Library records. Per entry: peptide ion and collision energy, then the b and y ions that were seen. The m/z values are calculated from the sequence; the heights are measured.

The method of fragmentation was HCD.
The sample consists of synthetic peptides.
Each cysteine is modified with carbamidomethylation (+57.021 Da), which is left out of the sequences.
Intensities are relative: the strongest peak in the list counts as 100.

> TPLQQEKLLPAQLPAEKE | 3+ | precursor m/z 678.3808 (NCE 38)
148.0604	12	y1
199.1077	25	b2
276.1554	40	y2
287.1476	7	y5²⁺
312.1918	12	b3
405.1980	13	y3
440.2504	17	b4
469.7689	8	b8²⁺
476.2351	9	y4
491.7638	7	y9²⁺
526.3110	2	b9²⁺
568.3090	15	b5
573.2878	100	y5
674.3852	2	b12²⁺
686.3719	18	y6
697.3515	20	b6
814.4305	4	y7
825.4465	13	b7
885.4677	9	y8
938.5306	13	b8
982.5204	26	y9
1051.6146	9	b9
1095.6045	3	y10

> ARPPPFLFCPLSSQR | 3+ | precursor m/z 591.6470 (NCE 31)
175.1190	4	y1
211.6292	3	b4²⁺
228.1455	6	b2
260.1555	4	b5²⁺
333.6897	2	b6²⁺
344.1928	17	y6²⁺
390.2318	10	b7²⁺
424.2082	12	y7²⁺
463.7660	10	b8²⁺
477.2416	18	y4
543.7813	10	b9²⁺
590.3256	9	y5
666.3722	31	b6
687.3784	100	y6
724.8714	1	y12²⁺
773.3978	2	y13²⁺
779.4563	34	b7
847.4091	24	y7
926.5247	19	b8
994.4775	11	y8
1086.5553	5	b9

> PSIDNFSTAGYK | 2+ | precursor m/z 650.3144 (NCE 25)
147.1128	21	y1
185.0921	93	b2
298.1761	25	b3
310.1761	10	y2
367.1976	27	y3
413.2031	62	b4
438.2347	15	y4
527.2460	11	b5
539.2824	15	y5
558.2720	8	y10²⁺
601.7880	7	y11²⁺
626.3144	71	y6
674.3144	11	b6
761.3464	3	b7
773.3828	37	y7
887.4258	60	y8
933.4312	3	b9
990.4527	5	b10
1002.4527	100	y9
1115.5367	77	y10
1153.5160	4	b11
1202.5688	69	y11

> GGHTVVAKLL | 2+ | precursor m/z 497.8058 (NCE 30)
115.0502	1	b2
132.1019	10	y1
245.1860	66	y2
252.1091	54	b3
353.1568	35	b4
373.2809	19	y3
375.7165	16	b8²⁺
432.2585	100	b9²⁺
440.7844	25	y8²⁺
444.3181	14	y4
452.2252	39	b5
469.2951	3	y9²⁺
543.3865	14	y5
551.2936	46	b6
622.3307	68	b7
642.4549	13	y6
743.5026	16	y7
750.4257	21	b8
863.5098	6	b9

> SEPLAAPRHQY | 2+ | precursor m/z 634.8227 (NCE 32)
182.0812	2	y1
217.0819	18	b2
310.1397	3	y2
314.1347	10	b3
350.6799	1	y5²⁺
386.1985	1	y6²⁺
421.7170	6	y7²⁺
427.2187	3	b4
447.1987	4	y3
478.2591	9	y8²⁺
498.2558	4	b5
526.7855	79	y9²⁺
569.2930	2	b6
591.3067	1	y10²⁺
603.2997	2	y4
700.3525	66	y5
771.3896	44	y6
822.4468	2	b8
842.4268	100	y7
955.5108	31	y8
959.5057	3	b9
1052.5636	46	y9

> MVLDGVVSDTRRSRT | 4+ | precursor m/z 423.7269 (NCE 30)
120.0655	4	y1
231.1162	24	b2
259.4877	9	y6³⁺
260.1535	1	y4²⁺
338.2041	3	y5²⁺
359.8635	4	y9³⁺
363.1987	1	y3
388.7279	22	y6²⁺
392.8863	3	y10³⁺
411.8935	61	y11³⁺
446.2414	2	y7²⁺
450.2358	37	y12³⁺
487.9305	100	y13³⁺
489.7574	13	y8²⁺
519.2997	1	y4
520.9532	26	y14³⁺
524.9473	3	b14³⁺
539.2916	29	y9²⁺
588.8258	4	y10²⁺
615.3171	31	b6
617.3365	44	y11²⁺
674.8500	65	y12²⁺
714.3855	1	b7
731.3920	11	y13²⁺

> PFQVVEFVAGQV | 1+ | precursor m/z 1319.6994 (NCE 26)
245.1284	5	b2
373.1870	44	b3
472.2554	53	b4
571.3239	40	b5
620.3402	7	y6
700.3665	54	b6
749.3828	9	y7
847.4349	100	b7
946.5033	78	b8
1017.5404	53	b9
1074.5619	25	b10
1202.6205	22	b11